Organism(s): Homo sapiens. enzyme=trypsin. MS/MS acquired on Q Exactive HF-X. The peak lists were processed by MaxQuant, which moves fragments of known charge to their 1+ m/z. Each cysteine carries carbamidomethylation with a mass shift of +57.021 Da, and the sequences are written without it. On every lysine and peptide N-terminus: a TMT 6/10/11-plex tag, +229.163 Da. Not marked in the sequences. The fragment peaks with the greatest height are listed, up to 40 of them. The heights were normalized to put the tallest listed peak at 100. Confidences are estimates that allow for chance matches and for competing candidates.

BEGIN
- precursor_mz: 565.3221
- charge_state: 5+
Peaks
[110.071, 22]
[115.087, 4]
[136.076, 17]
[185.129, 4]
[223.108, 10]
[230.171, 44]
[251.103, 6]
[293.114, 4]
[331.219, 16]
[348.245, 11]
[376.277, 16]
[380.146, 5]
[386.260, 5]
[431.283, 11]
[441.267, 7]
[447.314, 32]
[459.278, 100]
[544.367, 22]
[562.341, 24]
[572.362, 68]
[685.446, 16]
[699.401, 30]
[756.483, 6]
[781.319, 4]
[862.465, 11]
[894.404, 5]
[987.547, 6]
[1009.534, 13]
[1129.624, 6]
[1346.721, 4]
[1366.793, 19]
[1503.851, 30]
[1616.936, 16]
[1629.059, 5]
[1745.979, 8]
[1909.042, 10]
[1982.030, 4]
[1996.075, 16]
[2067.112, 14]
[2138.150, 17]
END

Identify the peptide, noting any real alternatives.
#1 TQILAASYELHKFYHDAK, probability 99%

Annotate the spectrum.
imm H = 110.071; imm Y = 136.076; internal LA = 185.129; internal SY-CO = 223.108; whole tag = 230.171; internal SY = 251.103; internal YE = 293.114; b1 = 331.219; y1 = 376.277; internal SYE = 380.146; a2 = 431.283; b2-H2O = 441.267; y2 = 447.314; b2 = 459.278; a3 = 544.367; y3 = 562.341; b3 = 572.362; b4 = 685.446; y4 = 699.401; b5 = 756.483; y5 = 862.465; y6 = 1009.534; y7 = 1366.793; y8 = 1503.851; y9 = 1616.936; y10 = 1745.979; y11 = 1909.042; y12 = 1996.075; y13 = 2067.112; y14 = 2138.150

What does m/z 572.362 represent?
The peak at m/z 572.362 is assigned to b3, which represents the first 3 residues (TQI), charge 1+.

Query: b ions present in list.
b1, b2, b3, b4 and b5.

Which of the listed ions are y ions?
y1, y2, y3, y4, y5, y6, y7, y8, y9, y10, y11, y12, y13 and y14.